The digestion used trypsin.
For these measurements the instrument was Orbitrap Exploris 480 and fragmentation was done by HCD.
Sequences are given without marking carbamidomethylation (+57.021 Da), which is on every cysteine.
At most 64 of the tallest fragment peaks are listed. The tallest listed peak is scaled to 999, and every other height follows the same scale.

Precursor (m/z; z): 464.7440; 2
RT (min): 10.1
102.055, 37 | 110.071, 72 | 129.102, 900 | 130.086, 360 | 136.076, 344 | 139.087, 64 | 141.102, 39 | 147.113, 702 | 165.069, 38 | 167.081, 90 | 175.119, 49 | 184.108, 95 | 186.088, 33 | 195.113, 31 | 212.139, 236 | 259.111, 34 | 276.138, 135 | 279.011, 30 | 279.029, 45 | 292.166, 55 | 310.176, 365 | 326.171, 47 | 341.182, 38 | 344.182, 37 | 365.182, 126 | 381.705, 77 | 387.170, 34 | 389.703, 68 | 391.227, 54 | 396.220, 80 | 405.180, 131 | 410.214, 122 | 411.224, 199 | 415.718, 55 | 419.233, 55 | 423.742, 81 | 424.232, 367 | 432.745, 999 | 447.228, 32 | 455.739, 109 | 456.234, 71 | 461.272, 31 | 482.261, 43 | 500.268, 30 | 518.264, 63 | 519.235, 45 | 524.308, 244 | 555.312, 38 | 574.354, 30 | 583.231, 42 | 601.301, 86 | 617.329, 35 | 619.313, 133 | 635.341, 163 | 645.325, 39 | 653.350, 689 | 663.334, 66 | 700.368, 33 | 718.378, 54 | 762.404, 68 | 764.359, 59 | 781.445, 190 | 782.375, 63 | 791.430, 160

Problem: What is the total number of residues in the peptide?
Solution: It has 7 residues.

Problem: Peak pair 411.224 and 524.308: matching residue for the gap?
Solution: The gap comes to 113.084. The residue that fits is leucine or isoleucine (L/I), residue mass 113.084.

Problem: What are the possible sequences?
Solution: M(+15.99)KELTYK (0.99)

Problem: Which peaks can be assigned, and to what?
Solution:
102.055: imm. E
129.102: y1-H2O+
130.086: y1-NH3+
136.076: imm. Y
147.113: y1+
212.139: b2-CH4SO+
259.111: b2-NH3+
276.138: b2+
292.166: y2-H2O+
310.176: y2+
326.171: internal-ELT-H2O
341.182: b3-CH4SO+
344.182: internal-ELT
387.170: b3-H2O+
391.227: y6++
405.180: b3+
411.224: y3+
432.745: p-CH4SO++
455.739: p-H2O++
456.234: p-NH3++
518.264: b4+
524.308: y4+
555.312: b5-CH4SO+
601.301: b5-H2O+
619.313: b5+
635.341: y5-H2O+
653.350: y5+
718.378: b6-CH4SO+
764.359: b6-H2O+
781.445: y6+
782.375: b6+

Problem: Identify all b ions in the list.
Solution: b2, b3, b4, b5 and b6.

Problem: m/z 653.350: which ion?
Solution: Assignment for m/z 653.350: y5+, i.e. the last 5 residues (ELTYK), charge 1+.

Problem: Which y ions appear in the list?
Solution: y1, y2, y3, y4, y5 and y6.

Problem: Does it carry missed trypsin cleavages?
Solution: The chain stayed uncut after K2, which makes 1.